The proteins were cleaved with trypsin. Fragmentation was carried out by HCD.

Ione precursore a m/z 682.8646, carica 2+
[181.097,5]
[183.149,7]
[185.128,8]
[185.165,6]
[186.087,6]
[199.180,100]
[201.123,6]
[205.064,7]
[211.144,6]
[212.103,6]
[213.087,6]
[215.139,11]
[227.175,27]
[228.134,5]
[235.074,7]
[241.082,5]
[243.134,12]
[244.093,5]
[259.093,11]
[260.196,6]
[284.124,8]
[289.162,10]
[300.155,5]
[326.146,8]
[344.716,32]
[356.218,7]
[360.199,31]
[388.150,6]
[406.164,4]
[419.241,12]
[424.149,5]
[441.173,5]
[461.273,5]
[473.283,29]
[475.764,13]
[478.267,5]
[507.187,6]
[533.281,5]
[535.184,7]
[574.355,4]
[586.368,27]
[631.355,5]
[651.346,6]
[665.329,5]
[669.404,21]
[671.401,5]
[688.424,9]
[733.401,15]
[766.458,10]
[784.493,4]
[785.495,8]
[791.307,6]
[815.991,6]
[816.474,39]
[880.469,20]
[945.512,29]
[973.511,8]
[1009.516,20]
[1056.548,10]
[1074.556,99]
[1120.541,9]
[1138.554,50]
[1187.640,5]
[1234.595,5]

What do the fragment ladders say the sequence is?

A precursor at m/z 682.8646 with charge 2+ means a neutral mass of 1363.715 Da.

From the C-terminus, the y series, with water plus one proton (19.018) as its origin:
y2 289.162: +270.144 = possibly N + R (order not shown)
y3 360.199: +71.037 = A
y4 473.283: +113.084 = L/I
y5 586.368: +113.085 = L/I
y6 733.401: +147.033 = M(+15.99)
y7 880.469: +147.068 = F
y8 1009.516: +129.047 = E
y9 1138.554: +129.038 = E
Last y -> MH+ (whole peptide): 226.17 = a mass that would fit L/I + L/I

The b ions, taken from the N-terminus, build up from a proton (1.007):
b2 227.175: +226.168 = a mass that would fit L/I + L/I
b3 356.218: +129.043 = E

Together the steps give [226.168]EEFM[Oxidation]LLA[270.144], with each open stretch written as its mass. Each L may be isoleucine.

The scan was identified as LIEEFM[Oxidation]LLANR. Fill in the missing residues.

- LI: calculated 226.168, observed 226.168
- NR: calculated 270.144, observed 270.144
The whole peptide comes to 1363.717 Da, against 1363.715 measured.

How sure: secure, 99%
Assigned peaks: {"a2": 199.18, "b2": 227.18, "y2": 289.16, "b3": 356.22, "y3": 360.20, "internal EEF-H2O": 388.15, "internal EEF": 406.16, "y4": 473.28, "y5": 586.37, "y6-CH4SO": 669.40, "y6": 733.40, "y7-CH4SO": 816.47, "y7": 880.47, "y8-CH4SO": 945.51, "y8": 1009.52, "y9-CH4SO": 1074.56, "y9-H2O": 1120.54, "y9": 1138.55, "y10-CH4SO": 1187.64}